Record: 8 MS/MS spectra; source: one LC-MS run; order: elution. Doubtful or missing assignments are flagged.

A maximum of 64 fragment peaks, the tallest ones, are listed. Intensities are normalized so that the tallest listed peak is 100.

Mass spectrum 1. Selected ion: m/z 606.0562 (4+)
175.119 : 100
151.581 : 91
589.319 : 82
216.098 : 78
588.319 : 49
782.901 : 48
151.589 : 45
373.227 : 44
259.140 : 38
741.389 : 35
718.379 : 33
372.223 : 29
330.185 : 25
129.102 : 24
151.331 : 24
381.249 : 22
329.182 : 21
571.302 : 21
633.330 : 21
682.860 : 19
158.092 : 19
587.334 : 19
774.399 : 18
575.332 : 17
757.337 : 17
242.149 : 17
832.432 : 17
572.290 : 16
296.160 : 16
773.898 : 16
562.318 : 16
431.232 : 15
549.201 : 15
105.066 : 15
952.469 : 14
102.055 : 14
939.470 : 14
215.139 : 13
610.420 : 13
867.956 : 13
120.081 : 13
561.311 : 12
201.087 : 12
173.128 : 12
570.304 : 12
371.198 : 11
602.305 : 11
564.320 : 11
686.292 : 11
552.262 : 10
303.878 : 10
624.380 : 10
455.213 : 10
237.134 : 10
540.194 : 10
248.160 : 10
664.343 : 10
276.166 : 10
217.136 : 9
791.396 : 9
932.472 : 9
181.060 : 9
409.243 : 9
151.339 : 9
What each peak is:
m/z 782.90: y14²⁺
m/z 718.38: y13²⁺
m/z 129.10: y1-H2O
m/z 329.18: a3
m/z 633.33: y11²⁺
m/z 682.86: y12²⁺
m/z 774.40: y14-NH3²⁺
m/z 757.34: b7
m/z 242.15: b2
m/z 832.43: y15²⁺
m/z 773.90: y14-H2O²⁺
m/z 952.47: y8
m/z 102.06: imm. E
m/z 867.96: y16²⁺
m/z 686.29: b6
m/z 248.16: y2
m/z 932.47: y17²⁺
Peptide: LQDAEEAVEAVNAKC[Carbamidomethyl]SSLEKTK with an M+1 precursor
Match probability: 0.90
Share of listed intensity explained: 23%
Bond coverage: 10 of 21

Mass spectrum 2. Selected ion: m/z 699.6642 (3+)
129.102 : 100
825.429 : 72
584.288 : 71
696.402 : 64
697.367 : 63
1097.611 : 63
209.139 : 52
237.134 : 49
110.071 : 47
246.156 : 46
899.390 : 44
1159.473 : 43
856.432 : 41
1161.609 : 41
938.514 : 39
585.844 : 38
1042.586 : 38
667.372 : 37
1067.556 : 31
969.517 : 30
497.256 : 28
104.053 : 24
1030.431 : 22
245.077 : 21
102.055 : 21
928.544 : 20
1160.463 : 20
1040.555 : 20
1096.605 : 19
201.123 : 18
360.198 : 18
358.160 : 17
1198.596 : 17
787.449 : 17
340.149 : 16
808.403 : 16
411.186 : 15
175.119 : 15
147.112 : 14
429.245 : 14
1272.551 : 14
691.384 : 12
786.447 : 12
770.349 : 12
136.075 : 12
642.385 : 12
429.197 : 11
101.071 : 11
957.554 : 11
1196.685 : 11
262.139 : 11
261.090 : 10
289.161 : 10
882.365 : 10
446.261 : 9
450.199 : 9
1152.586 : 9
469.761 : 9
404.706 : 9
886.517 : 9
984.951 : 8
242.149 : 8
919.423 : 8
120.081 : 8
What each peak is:
m/z 825.43: y7
m/z 584.29: y5
m/z 697.37: y6
m/z 110.07: imm. H
m/z 899.39: b8
m/z 1159.47: b10
m/z 938.51: y8
m/z 1067.56: y9
m/z 497.26: y4
m/z 104.05: imm. M
m/z 1030.43: b9
m/z 102.06: imm. E
m/z 360.20: y3
m/z 1198.60: y10
m/z 808.40: y7-NH3
m/z 175.12: y1
m/z 1272.55: b11
m/z 770.35: b7
m/z 101.07: imm. Q
m/z 289.16: y2
m/z 882.37: b8-NH3
m/z 450.20: b8²⁺
m/z 469.76: y8²⁺
m/z 404.71: y7-NH3²⁺
m/z 984.95: y17²⁺
m/z 919.42: y16²⁺
Peptide: KMEGD[Dehydrated]LNEMEIQLSHANR
Match probability: 0.70
Also possible: KME[Dehydrated]GDLNEMEIQLSHANR (0.10); something unlisted (0.20)

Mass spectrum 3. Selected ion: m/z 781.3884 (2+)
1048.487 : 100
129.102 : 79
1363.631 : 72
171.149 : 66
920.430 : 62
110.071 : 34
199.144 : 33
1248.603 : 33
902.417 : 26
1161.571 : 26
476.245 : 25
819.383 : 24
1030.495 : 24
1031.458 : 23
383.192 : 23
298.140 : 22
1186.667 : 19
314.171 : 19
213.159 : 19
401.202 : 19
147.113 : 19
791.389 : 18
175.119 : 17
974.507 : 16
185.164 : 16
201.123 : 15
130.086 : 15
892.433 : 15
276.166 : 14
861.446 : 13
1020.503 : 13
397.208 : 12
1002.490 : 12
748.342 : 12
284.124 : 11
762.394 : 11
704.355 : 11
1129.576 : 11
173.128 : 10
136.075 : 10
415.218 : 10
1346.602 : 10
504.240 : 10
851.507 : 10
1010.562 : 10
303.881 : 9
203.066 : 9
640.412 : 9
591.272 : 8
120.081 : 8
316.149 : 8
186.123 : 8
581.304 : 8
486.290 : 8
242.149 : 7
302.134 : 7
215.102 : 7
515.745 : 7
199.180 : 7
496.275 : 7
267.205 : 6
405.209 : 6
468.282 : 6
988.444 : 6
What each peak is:
m/z 1048.49: y9
m/z 1363.63: y12
m/z 171.15: a2
m/z 920.43: y8
m/z 199.14: b2
m/z 1248.60: y11
m/z 902.42: y8-H2O
m/z 1161.57: y10
m/z 476.25: y4
m/z 819.38: y7
m/z 1031.46: y9-NH3
m/z 383.19: b4-H2O
m/z 298.14: int. DSL-H2O
m/z 314.17: b3
m/z 401.20: b4
m/z 175.12: y1
m/z 201.12: int. SL
m/z 276.17: y2
m/z 284.12: int. VDS-H2O
m/z 704.36: y6
m/z 173.13: int. SL-CO
m/z 415.22: int. VDSL
m/z 1346.60: y12-NH3
m/z 203.07: int. DS
m/z 591.27: y5
m/z 316.15: int. DSL
m/z 242.15: int. LQ
m/z 302.13: int. VDS
m/z 215.10: int. VD
m/z 515.75: y9-H2O²⁺
m/z 496.28: b5-H2O
m/z 405.21: y3
Peptide: VVDSLQTS[Formyl]LDAETR
Match probability: 0.65
Also possible: VVDSLQT[Formyl]SLDAETR (0.25)

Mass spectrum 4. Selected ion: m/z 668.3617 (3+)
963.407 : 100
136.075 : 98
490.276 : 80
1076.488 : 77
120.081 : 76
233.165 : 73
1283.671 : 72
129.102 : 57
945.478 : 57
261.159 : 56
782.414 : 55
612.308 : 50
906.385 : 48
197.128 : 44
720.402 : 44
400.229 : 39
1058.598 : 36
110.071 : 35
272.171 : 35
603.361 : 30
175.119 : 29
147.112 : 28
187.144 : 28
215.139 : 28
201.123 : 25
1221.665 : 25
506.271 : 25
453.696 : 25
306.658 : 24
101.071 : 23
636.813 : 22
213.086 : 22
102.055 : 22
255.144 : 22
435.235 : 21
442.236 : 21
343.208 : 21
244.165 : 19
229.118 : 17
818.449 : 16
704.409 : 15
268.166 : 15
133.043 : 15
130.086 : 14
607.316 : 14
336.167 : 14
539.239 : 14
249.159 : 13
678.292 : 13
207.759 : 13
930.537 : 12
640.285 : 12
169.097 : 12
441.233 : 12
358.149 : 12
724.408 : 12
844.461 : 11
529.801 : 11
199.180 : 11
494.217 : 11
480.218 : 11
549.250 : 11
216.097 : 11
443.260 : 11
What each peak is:
m/z 136.08: imm. Y
m/z 1283.67: y11
m/z 945.48: y8
m/z 782.41: y7
m/z 612.31: y5
m/z 197.13: b2-H2O
m/z 720.40: b7
m/z 400.23: y3
m/z 1058.60: b10
m/z 110.07: imm. H
m/z 272.17: y2
m/z 175.12: y1
m/z 187.14: a2
m/z 215.14: b2
m/z 1221.67: b11
m/z 306.66: y5²⁺
m/z 101.07: imm. Q
m/z 255.14: y2-NH3
m/z 435.24: int. PTHV
m/z 268.17: b3-H2O
m/z 336.17: int. PTH
m/z 930.54: b9
m/z 529.80: b10²⁺
Peptide: ITAPTHVPLQYIGPN[Deamidated]QPR
Match probability: 0.95
Share of listed intensity explained: 42%
Bond coverage: 9 of 17

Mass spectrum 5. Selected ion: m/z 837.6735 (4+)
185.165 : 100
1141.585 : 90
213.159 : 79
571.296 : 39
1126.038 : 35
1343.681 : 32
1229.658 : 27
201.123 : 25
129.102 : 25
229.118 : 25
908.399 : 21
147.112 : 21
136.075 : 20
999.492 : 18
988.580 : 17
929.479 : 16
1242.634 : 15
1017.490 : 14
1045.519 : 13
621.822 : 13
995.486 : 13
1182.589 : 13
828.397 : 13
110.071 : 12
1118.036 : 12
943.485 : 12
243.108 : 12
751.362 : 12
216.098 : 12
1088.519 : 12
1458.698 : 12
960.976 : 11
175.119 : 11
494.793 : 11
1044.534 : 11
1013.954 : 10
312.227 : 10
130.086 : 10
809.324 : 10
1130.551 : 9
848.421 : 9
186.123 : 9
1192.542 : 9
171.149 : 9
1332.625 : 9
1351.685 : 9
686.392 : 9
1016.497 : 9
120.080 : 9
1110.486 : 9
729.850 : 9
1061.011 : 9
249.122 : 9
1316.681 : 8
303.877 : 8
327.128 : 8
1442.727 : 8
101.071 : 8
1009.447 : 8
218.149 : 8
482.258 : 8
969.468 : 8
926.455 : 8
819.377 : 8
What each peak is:
m/z 185.17: a2
m/z 1141.59: y10
m/z 213.16: b2
m/z 571.30: y10²⁺
m/z 1126.04: y19²⁺
m/z 1343.68: y12
m/z 201.12: int. VT
m/z 129.10: y1-H2O
m/z 229.12: int. VE
m/z 147.11: y1
m/z 136.08: imm. Y
m/z 1242.63: y11
m/z 621.82: y11²⁺
m/z 1182.59: y20²⁺
m/z 943.49: y8
m/z 243.11: int. NQ
m/z 1044.53: y9
m/z 312.23: b3
m/z 130.09: y1-NH3
m/z 101.07: imm. Q
m/z 926.46: y8-NH3
Peptide: LVVEEGLNQLPYKEC[Carbamidomethyl]MVTTPTGYKYEGVK with an M+2 precursor
Match probability: 0.80
Also possible: LVVEEGLN[Deamidated]QLPYKEC[Carbamidomethyl]MVTTPTGYKYEGVK with an M+1 precursor (0.05)

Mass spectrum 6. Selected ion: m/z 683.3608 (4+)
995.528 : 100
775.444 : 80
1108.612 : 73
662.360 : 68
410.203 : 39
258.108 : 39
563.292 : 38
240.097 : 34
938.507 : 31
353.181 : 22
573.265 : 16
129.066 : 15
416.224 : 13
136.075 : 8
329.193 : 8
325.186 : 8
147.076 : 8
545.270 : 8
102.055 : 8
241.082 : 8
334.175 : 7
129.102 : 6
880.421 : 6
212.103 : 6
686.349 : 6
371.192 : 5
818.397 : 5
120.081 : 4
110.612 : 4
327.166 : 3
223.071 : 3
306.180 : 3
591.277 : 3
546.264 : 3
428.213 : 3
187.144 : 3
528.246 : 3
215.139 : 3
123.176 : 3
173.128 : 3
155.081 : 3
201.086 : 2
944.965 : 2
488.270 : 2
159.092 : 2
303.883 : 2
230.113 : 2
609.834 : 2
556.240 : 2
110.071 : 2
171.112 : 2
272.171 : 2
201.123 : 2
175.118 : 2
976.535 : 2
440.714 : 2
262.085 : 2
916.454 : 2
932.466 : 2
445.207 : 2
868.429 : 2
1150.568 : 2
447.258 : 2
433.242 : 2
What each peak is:
m/z 102.06: imm. E
m/z 129.10: y1-H2O
m/z 818.40: y16²⁺
m/z 944.97: y19²⁺
m/z 110.07: imm. H
m/z 916.45: y18²⁺
Peptide: VKVASIEIGPVSGQIMHAVGEEGGHVK with an M+2 precursor
Match probability: 0.50
Also possible: QEVAAAALRGPSGLEAHLPSSTAGQRR (0.15); something unlisted (0.35)

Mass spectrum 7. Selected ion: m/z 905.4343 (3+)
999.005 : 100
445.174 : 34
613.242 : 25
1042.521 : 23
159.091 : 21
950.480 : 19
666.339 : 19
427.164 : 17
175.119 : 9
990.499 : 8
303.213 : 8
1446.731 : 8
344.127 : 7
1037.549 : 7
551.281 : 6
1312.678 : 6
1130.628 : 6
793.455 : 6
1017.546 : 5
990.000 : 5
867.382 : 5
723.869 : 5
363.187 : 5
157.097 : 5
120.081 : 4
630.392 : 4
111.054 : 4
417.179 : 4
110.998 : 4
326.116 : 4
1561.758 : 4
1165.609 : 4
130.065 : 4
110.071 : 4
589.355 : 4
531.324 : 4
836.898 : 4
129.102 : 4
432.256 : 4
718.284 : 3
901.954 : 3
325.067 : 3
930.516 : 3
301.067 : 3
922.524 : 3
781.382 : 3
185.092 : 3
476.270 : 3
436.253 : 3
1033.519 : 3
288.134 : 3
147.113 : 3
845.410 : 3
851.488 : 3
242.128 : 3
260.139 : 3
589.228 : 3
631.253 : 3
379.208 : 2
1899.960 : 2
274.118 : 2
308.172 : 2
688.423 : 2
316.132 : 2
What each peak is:
m/z 999.01: y18²⁺
m/z 445.17: b4
m/z 613.24: b5-H2O
m/z 1042.52: y19²⁺
m/z 159.09: imm. W
m/z 950.48: y17²⁺
m/z 427.16: b4-H2O
m/z 175.12: y1
m/z 990.50: y18-NH3²⁺
m/z 303.21: y2
m/z 1446.73: y13
m/z 344.13: b3
m/z 551.28: int. PPLQD
m/z 1130.63: y9
m/z 793.46: y6
m/z 1017.55: y8
m/z 990.00: y18-H2O²⁺
m/z 723.87: y13²⁺
m/z 157.10: int. SP-CO
m/z 630.39: y5
m/z 417.18: a4
m/z 326.12: b3-H2O
m/z 1561.76: y14
m/z 110.07: imm. H
m/z 531.32: y4
m/z 836.90: y15-NH3²⁺
m/z 432.26: y3
m/z 718.28: b6
m/z 901.95: y16²⁺
m/z 930.52: y7
m/z 781.38: y14²⁺
m/z 185.09: int. SP
m/z 436.25: int. PPLQ
m/z 1033.52: y19-H2O²⁺
m/z 288.13: int. TW
m/z 845.41: y15²⁺
m/z 260.14: int. TW-CO
m/z 631.25: b5
m/z 1899.96: y17
m/z 274.12: int. WS
m/z 316.13: a3
Peptide: C[Pyro-carbamidomethyl]SLTWSPPLQDGGSDISHYVVEKR
Match probability: 0.70
Also possible: something unlisted (0.30)

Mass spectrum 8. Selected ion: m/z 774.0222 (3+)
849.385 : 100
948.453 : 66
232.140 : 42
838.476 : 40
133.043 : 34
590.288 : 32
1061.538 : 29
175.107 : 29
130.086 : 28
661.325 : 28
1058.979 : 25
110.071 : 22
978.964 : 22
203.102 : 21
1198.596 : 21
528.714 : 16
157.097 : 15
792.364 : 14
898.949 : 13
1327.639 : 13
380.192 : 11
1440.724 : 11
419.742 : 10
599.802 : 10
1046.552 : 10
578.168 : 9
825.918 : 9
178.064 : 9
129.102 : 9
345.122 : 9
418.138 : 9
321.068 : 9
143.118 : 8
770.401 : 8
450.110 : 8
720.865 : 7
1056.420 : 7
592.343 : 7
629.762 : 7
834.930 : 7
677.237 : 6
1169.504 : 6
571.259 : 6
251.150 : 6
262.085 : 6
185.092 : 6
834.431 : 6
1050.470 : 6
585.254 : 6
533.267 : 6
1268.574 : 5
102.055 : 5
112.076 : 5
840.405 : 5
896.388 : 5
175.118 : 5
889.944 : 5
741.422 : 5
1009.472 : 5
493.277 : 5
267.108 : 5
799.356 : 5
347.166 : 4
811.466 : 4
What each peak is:
m/z 849.39: y9
m/z 948.45: y10
m/z 232.14: y2
m/z 133.04: imm. C(cam)
m/z 590.29: y6
m/z 1061.54: y11
m/z 175.11: a2
m/z 661.33: y7
m/z 1058.98: y19²⁺
m/z 110.07: imm. H
m/z 978.96: y18²⁺
m/z 203.10: b2
m/z 1198.60: y12
m/z 157.10: int. VG
m/z 792.36: y8
m/z 898.95: y17²⁺
m/z 1327.64: y13
m/z 380.19: int. LEH
m/z 1440.72: y14
m/z 599.80: y12²⁺
m/z 578.17: int. C[Carbamidomethyl]C[Carbamidomethyl]EQ
m/z 825.92: y16-NH3²⁺
m/z 129.10: int. VG-CO
m/z 345.12: b3-H2O
m/z 418.14: int. C[Carbamidomethyl]EQ
m/z 321.07: int. C[Carbamidomethyl]C[Carbamidomethyl]
m/z 770.40: y15²⁺
m/z 450.11: int. C[Carbamidomethyl]C[Carbamidomethyl]E
m/z 720.87: y14²⁺
m/z 629.76: b10²⁺
m/z 834.93: y16²⁺ M+1
m/z 251.15: int. HL
m/z 262.09: int. TC[Carbamidomethyl]
m/z 185.09: b2-H2O
m/z 834.43: y16²⁺
m/z 1050.47: y19-NH3²⁺
m/z 533.27: y5
m/z 102.06: imm. E
m/z 175.12: y1
m/z 889.94: y17-H2O²⁺
m/z 493.28: int. LEHL
m/z 267.11: int. EH
m/z 347.17: y3
Peptide: TTC[Carbamidomethyl]C[Carbamidomethyl]EQVLEHLVGMAGSVDGR with an M+1 precursor
Match probability: 0.99
Share of listed intensity explained: 78%
Bond coverage: 18 of 20

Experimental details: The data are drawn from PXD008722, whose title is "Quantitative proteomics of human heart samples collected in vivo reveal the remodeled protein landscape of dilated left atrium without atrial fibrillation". The biological source of the sample is Homo sapiens. Sample conditions: material: right atrium biopsy; clinical group: mitral valve regurgitation; fraction: 3. Protease: trypsin. Spectra were acquired by HCD fragmentation; the instrument was Q Exactive.